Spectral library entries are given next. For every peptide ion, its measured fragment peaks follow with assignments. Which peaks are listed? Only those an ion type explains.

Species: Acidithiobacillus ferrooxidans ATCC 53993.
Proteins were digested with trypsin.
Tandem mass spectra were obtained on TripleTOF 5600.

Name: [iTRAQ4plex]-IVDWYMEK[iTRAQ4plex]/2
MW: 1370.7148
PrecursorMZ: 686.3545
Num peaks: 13
136.077 19 immonium Y
159.094 24 immonium W
291.216 92 y1
472.281 74 b3
551.295 44 y3
658.360 29 b4
714.365 47 y4
821.415 15 b5
883.398 14 y5-17
900.432 47 y5
1015.461 30 y6
1114.522 49 y7
1371.709 100 precursor
Certainty: 99%

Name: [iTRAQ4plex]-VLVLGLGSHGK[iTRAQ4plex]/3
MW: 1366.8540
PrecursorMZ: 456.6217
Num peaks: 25
110.074 34 immonium H
143.117 2 internal LG-28
145.111 24 whole tag
171.113 2 internal LG
213.161 8 internal LV
216.182 11 a1
244.182 22 b1
291.217 20 y1
315.178 5 y5^2
329.263 4 a2
348.237 100 y2
357.264 40 b2
428.331 15 a3
485.296 13 y3
554.312 2 y4-18
569.415 11 b4
572.321 7 y4
611.339 6 y5-18
626.435 20 b5
629.348 20 y5
739.527 2 b6
742.427 6 y6
796.534 3 b7
799.451 14 y7
912.531 5 y8
Certainty: 99%

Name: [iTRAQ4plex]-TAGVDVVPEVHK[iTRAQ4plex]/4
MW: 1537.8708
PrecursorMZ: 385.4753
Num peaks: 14
214.641 12 y2^2
218.165 19 a1
264.174 8 y3^2
291.220 100 y1
317.199 19 b2
374.216 58 b3
377.217 13 y5^2
428.277 56 y2
527.347 25 y3
588.309 46 b5
638.378 4 y4-18
656.379 4 y4
687.389 6 b6
753.430 10 y5
Certainty: 99%

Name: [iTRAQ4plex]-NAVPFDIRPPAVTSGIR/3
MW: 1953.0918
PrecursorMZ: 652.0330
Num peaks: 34
158.095 6 y1-17
175.120 9 y1
231.159 5 a1
259.153 26 b1
268.164 4 internal AVP
270.193 8 y2-18
271.181 4 y2-17
302.194 14 a2
328.194 4 y3-17
330.190 45 b2
360.153 26 internal PFD
401.262 18 a3
429.256 38 b3
432.256 4 y4
473.237 4 internal PFDI
533.297 6 y5
629.334 10 internal PFDIR
632.363 6 y6
703.403 7 y7
788.399 9 b6
800.454 23 y8
879.493 10 y9-18
880.478 17 y9-17
897.508 100 y9
1036.576 10 y10-17
1149.661 7 y11-17
1166.685 56 y11
1264.690 7 y12-17
1411.744 4 y13-17
1507.813 3 y14-18
1508.808 10 y14-17
1525.826 29 y14
1624.901 5 y15
1695.929 9 y16
Certainty: 99%